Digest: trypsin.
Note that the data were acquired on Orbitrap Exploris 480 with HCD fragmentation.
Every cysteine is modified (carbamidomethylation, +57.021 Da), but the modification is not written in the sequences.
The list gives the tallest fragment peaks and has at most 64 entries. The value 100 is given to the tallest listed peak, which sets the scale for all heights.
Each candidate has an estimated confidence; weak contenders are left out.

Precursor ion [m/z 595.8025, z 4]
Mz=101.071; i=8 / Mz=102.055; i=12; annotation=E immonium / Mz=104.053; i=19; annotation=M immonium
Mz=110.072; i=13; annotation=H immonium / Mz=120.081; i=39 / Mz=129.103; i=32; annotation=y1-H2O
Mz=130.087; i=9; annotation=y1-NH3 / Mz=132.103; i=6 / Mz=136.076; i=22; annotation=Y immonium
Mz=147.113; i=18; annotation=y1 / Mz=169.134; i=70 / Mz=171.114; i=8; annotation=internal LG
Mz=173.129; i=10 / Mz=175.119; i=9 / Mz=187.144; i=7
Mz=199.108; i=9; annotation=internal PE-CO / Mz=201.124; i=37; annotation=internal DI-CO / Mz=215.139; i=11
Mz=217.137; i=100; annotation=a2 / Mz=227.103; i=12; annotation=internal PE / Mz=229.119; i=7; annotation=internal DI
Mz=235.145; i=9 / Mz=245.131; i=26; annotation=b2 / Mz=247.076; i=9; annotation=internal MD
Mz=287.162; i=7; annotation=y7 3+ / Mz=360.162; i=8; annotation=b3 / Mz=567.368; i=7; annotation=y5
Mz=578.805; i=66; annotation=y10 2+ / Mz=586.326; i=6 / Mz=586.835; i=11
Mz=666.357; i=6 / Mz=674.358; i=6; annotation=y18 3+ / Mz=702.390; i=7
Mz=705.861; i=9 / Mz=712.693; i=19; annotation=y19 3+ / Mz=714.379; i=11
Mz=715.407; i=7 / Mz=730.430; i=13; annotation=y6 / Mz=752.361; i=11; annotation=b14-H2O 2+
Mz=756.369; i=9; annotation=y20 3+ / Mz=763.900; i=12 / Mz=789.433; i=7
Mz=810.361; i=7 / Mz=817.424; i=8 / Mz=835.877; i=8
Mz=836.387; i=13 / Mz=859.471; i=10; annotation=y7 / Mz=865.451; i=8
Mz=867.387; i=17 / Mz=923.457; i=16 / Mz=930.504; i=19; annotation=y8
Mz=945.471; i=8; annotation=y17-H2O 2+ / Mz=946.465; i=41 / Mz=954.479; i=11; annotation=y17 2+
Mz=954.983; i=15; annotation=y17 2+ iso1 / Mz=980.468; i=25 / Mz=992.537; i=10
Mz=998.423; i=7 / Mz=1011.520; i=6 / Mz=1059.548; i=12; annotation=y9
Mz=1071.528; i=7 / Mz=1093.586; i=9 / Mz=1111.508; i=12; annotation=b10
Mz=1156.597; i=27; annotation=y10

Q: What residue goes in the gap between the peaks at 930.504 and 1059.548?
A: A difference of 129.044 is observed; it matches glutamate (E), residue mass 129.043.

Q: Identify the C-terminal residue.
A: The residue is lysine (K).

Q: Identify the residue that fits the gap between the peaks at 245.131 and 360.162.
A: A gap of 115.031 fits aspartate (D), residue mass 115.027.

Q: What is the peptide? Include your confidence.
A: LMDIDSEHLGIPEAEYHAIVK (0.99)

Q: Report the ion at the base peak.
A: The ion a2 accounts for m/z 217.137: the first 2 residues (LM), charge 1+, minus CO.

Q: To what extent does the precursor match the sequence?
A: The calculated m/z comes out at 595.8018, for an error of +1.2 ppm.

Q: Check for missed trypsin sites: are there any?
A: No missed sites.

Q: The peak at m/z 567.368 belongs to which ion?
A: The annotation at m/z 567.368 is y5, which stands for the last 5 residues (HAIVK), charge 1+.